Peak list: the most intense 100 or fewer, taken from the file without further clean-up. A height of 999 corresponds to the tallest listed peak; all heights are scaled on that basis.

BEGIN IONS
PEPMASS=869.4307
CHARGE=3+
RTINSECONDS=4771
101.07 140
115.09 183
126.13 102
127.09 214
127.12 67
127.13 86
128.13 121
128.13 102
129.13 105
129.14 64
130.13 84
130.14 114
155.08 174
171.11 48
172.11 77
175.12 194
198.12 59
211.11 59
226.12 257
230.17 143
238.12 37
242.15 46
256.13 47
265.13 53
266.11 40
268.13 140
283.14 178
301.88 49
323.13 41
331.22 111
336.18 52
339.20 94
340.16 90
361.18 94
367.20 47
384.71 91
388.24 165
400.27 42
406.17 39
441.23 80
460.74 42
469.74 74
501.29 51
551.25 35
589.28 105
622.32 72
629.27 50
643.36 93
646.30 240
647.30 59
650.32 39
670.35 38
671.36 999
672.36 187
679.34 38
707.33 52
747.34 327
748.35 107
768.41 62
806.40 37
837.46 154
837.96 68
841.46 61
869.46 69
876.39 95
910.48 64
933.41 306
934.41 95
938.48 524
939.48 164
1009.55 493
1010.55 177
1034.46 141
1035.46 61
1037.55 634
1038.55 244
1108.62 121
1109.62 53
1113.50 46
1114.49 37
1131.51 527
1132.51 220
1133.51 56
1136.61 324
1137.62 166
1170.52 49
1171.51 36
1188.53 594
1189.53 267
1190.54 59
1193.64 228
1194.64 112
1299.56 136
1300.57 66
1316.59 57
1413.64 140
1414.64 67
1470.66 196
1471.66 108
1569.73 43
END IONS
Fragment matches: {"101.07": "Imm-Q", "126.13": "reporter", "127.09": "int GP-CO", "127.12": "reporter", "127.13": "reporter", "128.13": "reporter", "128.13": "reporter", "129.13": "reporter", "129.14": "reporter", "130.13": "reporter", "130.14": "reporter", "155.08": "int GP", "175.12": "y_1", "198.12": "int PQ-CO", "211.11": "int PP[Oxidation]", "226.12": "int PQ", "230.17": "cleaved tag", "238.12": "int GPT-H2O", "256.13": "int GPT", "268.13": "int P[Oxidation]GP", "283.14": "int GPQ", "331.22": "b_1", "340.16": "int GPQG", "361.18": "y_3", "367.20": "int PP[Oxidation]GV", "388.24": "b_2", "501.29": "b_3", "551.25": "int P[Oxidation]P[Oxidation]GPP[Oxidation]G", "589.28": "y_5", "629.27": "y_6-NH3", "643.36": "a_5", "646.30": "y_6", "647.30": "y_6 isotope", "671.36": "b_5", "672.36": "b_5 isotope", "707.33": "y_14++", "747.34": "y_7", "748.35": "y_7 isotope", "768.41": "b_6", "876.39": "y_8", "910.48": "a_8", "933.41": "y_9", "934.41": "y_9 isotope", "938.48": "b_8", "939.48": "b_8 isotope", "1009.55": "a_9", "1010.55": "a_9 isotope", "1034.46": "y_10", "1035.46": "y_10 isotope", "1037.55": "b_9", "1038.55": "b_9 isotope", "1108.62": "a_10", "1109.62": "a_10 isotope", "1113.50": "y_11-H2O", "1114.49": "y_11-H2O isotope", "1131.51": "y_11", "1132.51": "y_11 isotope", "1133.51": "y_11 2nd isotope", "1136.61": "b_10", "1137.62": "b_10 isotope", "1170.52": "y_12-H2O", "1188.53": "y_12", "1189.53": "y_12 isotope", "1190.54": "y_12 2nd isotope", "1193.64": "b_11", "1194.64": "b_11 isotope", "1299.56": "y_13-NH3", "1300.57": "y_13-NH3 isotope", "1316.59": "y_13", "1413.64": "y_14", "1414.64": "y_14 isotope", "1470.66": "y_15", "1471.66": "y_15 isotope", "1569.73": "y_16"}
Putative peptide: [TMT6plex]-TGP[Oxidation]P[Oxidation]GPP[Oxidation]GVVGPQGPTGETGPMGER
Match probability: 75%

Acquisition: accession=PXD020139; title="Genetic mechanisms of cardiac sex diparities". Sample source (organism): Mus musculus. Sample details: material: heart; mixed conditions: sexes and strains or genotypes in one TMT set; fraction: 3. Digestion enzyme: trypsin. Note that the data were acquired on Q Exactive HF with HCD fragmentation.